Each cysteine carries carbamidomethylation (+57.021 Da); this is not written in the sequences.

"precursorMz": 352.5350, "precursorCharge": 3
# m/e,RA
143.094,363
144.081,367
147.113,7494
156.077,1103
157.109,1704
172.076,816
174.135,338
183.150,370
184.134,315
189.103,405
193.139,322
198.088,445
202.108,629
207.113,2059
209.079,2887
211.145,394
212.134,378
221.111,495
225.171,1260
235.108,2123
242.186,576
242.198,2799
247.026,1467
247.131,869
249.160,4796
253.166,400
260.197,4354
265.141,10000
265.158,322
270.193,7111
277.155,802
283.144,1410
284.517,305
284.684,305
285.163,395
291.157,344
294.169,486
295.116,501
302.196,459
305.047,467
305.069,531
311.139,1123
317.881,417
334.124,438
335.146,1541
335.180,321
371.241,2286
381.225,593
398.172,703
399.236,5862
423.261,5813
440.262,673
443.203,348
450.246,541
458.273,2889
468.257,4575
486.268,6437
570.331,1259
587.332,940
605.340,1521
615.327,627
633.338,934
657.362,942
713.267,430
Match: RLESFYIK, probability 99%
Mods: none
Chemical formula: C50H78N12O13
Calculated mass: 1054.5811 Da
Error: +1.9 ppm
Intensity explained: 63%
Cleavages seen: 7 of 7
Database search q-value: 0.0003
Organism: Mus musculus
Precursor neutral mass: 1054.583 Da
Residues whose order the peaks leave open: none
Peaks accounted for: 147.113 y1, 207.113 int SF-CO, 212.134 y3²⁺, 235.108 int SF, 242.186 y2-H2O, 242.198 a2, 253.166 b2-NH3, 260.197 y2, 270.193 b2, 277.155 y4-NH3²⁺, 283.144 int FY-CO, 311.139 int FY, 371.241 a3, 381.225 b3-H2O, 398.172 int SFY, 399.236 b3, 423.261 y3, 450.246 y7²⁺, 458.273 a4, 468.257 b4-H2O, 486.268 b4, 570.331 y4, 605.340 a5, 615.327 b5-H2O, 633.338 b5, 657.362 y5

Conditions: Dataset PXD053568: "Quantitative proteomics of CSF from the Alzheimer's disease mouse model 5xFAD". The sample originates from Mus musculus. Sample details: material: cerebrospinal fluid. Protein digestion was performed with trypsin. Fragmentation by HCD; spectra measured on Q Exactive HF.